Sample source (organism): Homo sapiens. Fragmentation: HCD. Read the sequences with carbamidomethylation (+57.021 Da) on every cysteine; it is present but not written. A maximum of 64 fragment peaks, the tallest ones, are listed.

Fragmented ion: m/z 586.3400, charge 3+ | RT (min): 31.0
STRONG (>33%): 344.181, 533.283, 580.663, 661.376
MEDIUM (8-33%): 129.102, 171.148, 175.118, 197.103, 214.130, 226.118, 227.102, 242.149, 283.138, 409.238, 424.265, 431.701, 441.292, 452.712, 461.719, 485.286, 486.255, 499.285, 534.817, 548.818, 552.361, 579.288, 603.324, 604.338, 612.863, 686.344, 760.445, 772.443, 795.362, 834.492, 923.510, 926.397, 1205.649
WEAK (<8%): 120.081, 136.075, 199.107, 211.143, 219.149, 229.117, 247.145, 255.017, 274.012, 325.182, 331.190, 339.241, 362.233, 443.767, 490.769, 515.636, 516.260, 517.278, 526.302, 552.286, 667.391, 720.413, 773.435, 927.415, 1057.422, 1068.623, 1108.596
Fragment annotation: [(175.118, "y1"), (533.283, "y4"), (661.376, "y5"), (331.190, "y5 2+"), (760.445, "y6"), (923.510, "y7"), (1108.596, "y9"), (1205.649, "y10"), (603.324, "y10 2+"), (772.443, "y13 2+"), (214.130, "b2"), (424.265, "b4"), (552.361, "b5"), (834.492, "b8"), (499.285, "b9 2+"), (548.818, "b10 2+"), (612.863, "b11 2+"), (516.260, "y4-NH3"), (197.103, "b2-NH3"), (409.238, "b8-NH3 2+"), (490.769, "b9-NH3 2+"), (580.663, "precursor-NH3 3+"), (211.143, "internal-PL"), (283.138, "internal-PGQ"), (339.241, "internal-PLK"), (120.081, "immonium F"), (136.075, "immonium Y")]
Interpretation: GRPLKPGQYVKPNFR (high, 99%)
Modified residues: none; Chemical formula: C81H129N25O19; Precursor error: +4.8 ppm; Share of listed intensity explained: 52%; Cleavages seen: 9 of 14; Species: Homo sapiens; Neutral mass: 1755.998 Da